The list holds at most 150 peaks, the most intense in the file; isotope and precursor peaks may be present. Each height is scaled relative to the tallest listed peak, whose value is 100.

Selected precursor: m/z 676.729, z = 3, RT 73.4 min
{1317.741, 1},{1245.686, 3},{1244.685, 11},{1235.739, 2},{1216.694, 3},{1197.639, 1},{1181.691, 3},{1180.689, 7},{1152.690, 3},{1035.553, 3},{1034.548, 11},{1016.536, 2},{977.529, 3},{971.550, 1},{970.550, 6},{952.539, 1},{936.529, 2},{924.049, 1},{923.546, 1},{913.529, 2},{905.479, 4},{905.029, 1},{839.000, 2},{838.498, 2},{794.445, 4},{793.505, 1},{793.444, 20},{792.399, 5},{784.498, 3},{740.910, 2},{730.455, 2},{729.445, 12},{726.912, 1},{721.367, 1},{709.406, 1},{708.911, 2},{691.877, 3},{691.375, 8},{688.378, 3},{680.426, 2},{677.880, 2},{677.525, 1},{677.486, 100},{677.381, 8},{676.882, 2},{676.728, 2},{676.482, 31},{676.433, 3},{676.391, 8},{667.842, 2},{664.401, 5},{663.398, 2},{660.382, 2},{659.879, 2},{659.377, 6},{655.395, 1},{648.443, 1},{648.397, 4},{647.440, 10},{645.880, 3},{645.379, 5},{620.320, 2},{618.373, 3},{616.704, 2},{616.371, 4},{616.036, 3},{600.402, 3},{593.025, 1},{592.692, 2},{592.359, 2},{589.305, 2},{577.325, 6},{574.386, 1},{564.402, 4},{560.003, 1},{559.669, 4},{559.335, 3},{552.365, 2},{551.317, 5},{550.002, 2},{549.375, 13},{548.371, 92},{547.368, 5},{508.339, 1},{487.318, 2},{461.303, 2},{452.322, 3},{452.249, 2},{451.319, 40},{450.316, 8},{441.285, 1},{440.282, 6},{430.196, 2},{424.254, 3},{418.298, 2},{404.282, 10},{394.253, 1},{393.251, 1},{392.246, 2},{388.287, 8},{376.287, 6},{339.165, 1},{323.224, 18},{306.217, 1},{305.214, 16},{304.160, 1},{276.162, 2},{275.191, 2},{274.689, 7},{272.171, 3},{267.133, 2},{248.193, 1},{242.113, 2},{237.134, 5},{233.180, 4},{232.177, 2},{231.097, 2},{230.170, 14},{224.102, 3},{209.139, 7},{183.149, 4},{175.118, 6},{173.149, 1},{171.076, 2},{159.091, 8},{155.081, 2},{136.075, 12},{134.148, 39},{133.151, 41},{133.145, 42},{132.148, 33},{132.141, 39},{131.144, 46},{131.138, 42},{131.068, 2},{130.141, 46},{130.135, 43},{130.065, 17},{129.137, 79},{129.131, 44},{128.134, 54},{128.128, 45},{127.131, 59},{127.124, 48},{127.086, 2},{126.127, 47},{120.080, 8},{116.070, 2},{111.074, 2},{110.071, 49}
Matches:
  [+304.2071]-VM[+15.9949]IEPSGPIHVPK[+304.2071], high
Chemical formula: C80[13C]14H156N18[15N]4O24S
Calculated mass: 2027.1735 Da
Share of listed intensity explained: 74%
Bond coverage: 10 of 12
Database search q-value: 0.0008
From protein: Nephronectin (NPNT, Q6UXI9)
Taxon: Homo sapiens
Neutral mass: 2027.165 Da
Peak assignments:
y_1 451.32
y_2 548.37
y_2++ 274.69
y_3 647.44
y_4 784.50
y_9 1235.74
y_9++ 618.37
b_1 404.28
b_2 551.32
b_3 664.40
b_4 793.44
b_6 977.53
b_7 1034.55
b_9 1244.69
b_10++ 691.38
b_11++ 740.91
b_2-CH4SO 487.32
b_3-CH4SO 600.40
b_4-CH4SO 729.45
b_6-CH4SO 913.53
b_7-CH4SO 970.55
b_7-H2O 1016.54
b_9-CH4SO 1180.69
b_10-CH4SO 1317.74
a_1 376.29
a_9 1216.69
prec-CH4SO+++ 655.40
prec+++ 676.73
int. GP-CO 127.09
int. GP 155.08
int. HV-CO 209.14
int. PSG-H2O 224.10
int. HV 237.13
int. PSG 242.11
int. PSGP 339.17
int. PSGPI 452.25
int. PSGPIH 589.31
imm. H 110.07
tag ion 305.21
tag reporter 126.13
tag reporter 127.12
tag reporter 127.13
tag reporter 128.13
tag reporter 128.13
tag reporter 129.13
tag reporter 129.14
tag reporter 130.14
tag reporter 130.14
tag reporter 131.14
tag reporter 131.14
tag reporter 132.14
tag reporter 132.15
tag reporter 133.15
tag reporter 133.15
tag reporter 134.15
imm. H M+1 111.07
y_2++ M+1 275.19
tag ion M+1 306.22
y_1 M+1 452.32
y_2 M+1 549.38
y_3 M+1 648.44
b_10++ M+1 691.88
b_4-CH4SO M+1 730.46
b_4 M+1 794.45
b_7-CH4SO M+1 971.55
b_7 M+1 1035.55
b_9-CH4SO M+1 1181.69
b_9 M+1 1245.69

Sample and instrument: The sample was obtained from Homo sapiens. Digestion protease: trypsin. MS instrument: Orbitrap Exploris 480 | fragmentation: HCD.